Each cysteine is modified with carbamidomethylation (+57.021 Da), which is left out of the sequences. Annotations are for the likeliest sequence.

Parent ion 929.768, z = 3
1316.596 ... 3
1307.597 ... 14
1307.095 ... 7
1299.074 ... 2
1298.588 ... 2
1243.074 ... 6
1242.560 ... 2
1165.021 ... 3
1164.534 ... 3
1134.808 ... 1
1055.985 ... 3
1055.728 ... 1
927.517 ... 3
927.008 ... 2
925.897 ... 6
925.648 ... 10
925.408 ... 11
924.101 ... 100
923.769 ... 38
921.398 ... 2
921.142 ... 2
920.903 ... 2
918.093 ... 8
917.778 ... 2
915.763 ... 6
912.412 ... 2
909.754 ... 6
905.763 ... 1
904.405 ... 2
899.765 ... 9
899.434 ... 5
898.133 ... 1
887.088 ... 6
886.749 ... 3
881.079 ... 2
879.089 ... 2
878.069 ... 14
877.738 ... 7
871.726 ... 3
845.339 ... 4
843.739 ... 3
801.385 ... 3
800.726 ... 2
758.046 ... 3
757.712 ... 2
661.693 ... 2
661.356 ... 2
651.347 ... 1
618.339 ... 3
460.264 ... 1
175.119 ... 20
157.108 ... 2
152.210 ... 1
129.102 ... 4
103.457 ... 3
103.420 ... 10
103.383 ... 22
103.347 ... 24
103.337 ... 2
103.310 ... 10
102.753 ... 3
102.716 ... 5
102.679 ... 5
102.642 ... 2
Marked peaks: 157.108 y1-H2O; 175.119 y1; 460.264 y3; 651.347 y10++; 800.726 y19+++; 843.739 y20+++; 923.769 precursor-H2O+++; 924.101 precursor-NH3+++; 927.008 y15++; 927.517 y15++ isotope; 1298.588 b21-NH3++; 1307.095 b21++; 1307.597 b21++ isotope
Interpretation: EEEECEEGQIPRPRPQHPERER (possible)
Neutral mass: 2786.282 Da

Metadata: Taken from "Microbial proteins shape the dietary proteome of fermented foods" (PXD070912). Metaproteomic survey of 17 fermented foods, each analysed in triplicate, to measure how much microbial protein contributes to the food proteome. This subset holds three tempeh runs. Recorded for this sample: material: tempeh; extract: SDS lysate, S-Trap tryptic peptides. Digested with trypsin. Measured on Orbitrap Exploris 480 (HCD).